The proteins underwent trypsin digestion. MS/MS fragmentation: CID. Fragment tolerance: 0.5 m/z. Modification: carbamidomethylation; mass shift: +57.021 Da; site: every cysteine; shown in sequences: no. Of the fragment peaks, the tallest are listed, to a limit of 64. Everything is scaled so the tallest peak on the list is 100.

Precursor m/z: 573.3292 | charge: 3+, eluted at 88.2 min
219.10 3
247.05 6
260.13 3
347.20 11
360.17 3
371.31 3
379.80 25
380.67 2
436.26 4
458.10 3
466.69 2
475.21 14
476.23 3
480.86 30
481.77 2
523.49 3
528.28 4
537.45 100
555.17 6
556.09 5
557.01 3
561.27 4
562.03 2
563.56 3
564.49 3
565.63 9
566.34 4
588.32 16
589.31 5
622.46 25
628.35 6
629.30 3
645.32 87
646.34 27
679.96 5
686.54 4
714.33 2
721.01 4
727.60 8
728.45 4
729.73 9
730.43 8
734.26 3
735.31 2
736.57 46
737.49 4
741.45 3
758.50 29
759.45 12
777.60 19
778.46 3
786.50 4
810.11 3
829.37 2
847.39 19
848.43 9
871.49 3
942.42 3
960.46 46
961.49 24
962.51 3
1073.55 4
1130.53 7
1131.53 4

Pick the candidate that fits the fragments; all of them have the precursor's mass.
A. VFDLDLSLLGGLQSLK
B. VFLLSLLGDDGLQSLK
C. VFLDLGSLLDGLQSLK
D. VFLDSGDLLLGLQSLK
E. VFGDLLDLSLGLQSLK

D - VFLDSGDLLLGLQSLK.

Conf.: very strong
Assigned peaks: 219.10 a2, 247.05 b2, 260.13 y2, 347.20 y3, 360.17 b3, 379.80 y7^2, 436.26 y8^2, 475.21 y4 or b4, 480.86 b9^2, 528.28 b10-H2O^2, 537.45 b10^2, 565.63 b11^2, 588.32 y5, 589.31 y5 iso1, 622.46 y12^2 or b12^2, 628.35 y6-NH3, 629.30 y6-NH3 iso1, 645.32 y6, 646.34 y6 iso1, 679.96 y13^2, 727.60 y14-H2O^2, 729.73 b14^2, 734.26 b7, 736.57 y14^2, 741.45 y7-NH3, 758.50 y7, 759.45 y7 iso1, 777.60 b15-H2O^2, 786.50 b15^2, 810.11 y15^2, 829.37 b8-H2O, 847.39 b8, 848.43 b8 iso1, 871.49 y8, 942.42 b9-H2O, 960.46 b9, 961.49 b9 iso1, 1073.55 b10, 1130.53 b11, 1131.53 b11 iso1